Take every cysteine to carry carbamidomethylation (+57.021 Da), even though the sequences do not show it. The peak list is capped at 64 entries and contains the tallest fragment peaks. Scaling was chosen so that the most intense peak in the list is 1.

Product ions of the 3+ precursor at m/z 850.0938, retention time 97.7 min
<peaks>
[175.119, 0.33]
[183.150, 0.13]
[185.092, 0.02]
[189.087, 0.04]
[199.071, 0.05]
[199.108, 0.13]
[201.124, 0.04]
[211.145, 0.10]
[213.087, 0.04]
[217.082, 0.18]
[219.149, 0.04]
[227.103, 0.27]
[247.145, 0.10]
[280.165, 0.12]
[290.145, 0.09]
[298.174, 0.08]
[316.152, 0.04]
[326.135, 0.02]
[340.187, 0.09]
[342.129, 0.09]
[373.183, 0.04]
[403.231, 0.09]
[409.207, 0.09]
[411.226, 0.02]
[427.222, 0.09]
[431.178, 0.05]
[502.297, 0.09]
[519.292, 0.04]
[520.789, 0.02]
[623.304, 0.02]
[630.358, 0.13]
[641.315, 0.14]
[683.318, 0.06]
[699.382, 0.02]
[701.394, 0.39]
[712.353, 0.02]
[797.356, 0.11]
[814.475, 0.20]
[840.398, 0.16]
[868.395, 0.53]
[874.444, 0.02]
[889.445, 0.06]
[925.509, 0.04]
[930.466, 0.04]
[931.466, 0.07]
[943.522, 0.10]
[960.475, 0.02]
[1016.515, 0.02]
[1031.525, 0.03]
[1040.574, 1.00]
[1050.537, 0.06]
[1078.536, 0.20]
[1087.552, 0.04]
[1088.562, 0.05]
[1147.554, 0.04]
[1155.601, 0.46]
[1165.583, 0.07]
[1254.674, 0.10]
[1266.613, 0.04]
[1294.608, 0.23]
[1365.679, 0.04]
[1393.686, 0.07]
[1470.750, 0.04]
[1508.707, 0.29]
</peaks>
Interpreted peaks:
  175.12 y1 +R
  290.15 y2 +D
  403.23 y3 +L
  502.30 y4 +V
  630.36 y5 +Q
  701.39 y6 +A
  814.48 y7 +I
  943.52 y8 +E
  1040.57 y9 +P
  520.79 y9^2+
  1155.60 y10 +D
  1254.67 y11 +V
  1470.75 y13 +SE
  1088.56 y19^2+
  217.08 b2 +TD
  373.18 b3 +R
  683.32 b5 +YF
  797.36 b6 +N
  868.40 b7 +A
  1078.54 b9 +PL
  1165.58 b10 +S
  1294.61 b11 +E
  1393.69 b12 +V
  1508.71 b13 +D
  925.51 y8-H2O
  1365.68 y12-H2O
  199.07 b2-H2O
  1147.55 b10-H2O
  189.09 a2
  840.40 a7
  1050.54 a9
  1266.61 a11
  183.15 int PL-CO
  185.09 int DP-CO
  199.11 int PE-CO
  201.12 int LS
  211.15 int PL
  213.09 int DP
  227.10 int PE
  280.17 int PLS-H2O
  298.17 int PLS
  316.15 int SEV
  340.19 int PEI
  342.13 int DPE
  411.23 int PEIA
  427.22 int PLSE
  431.18 int SEVD
  641.32 int PLSEVD
Putative IDs: {"TDRYFNAPLSEVDPEIAQVLDR": "99%"}
Elemental formula: C112H174N30O38
Mass error: -0.4 ppm
Bond coverage: 18 of 21
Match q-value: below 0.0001
Residues whose order the peaks leave open: T1-D2, Y4-F5, P8-L9

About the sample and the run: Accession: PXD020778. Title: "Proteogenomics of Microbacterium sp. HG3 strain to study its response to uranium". Sample organism: Microbacterium sp. The sample: strain: HG3. Proteolysis was carried out with trypsin. The measurements were made on Q Exactive HF.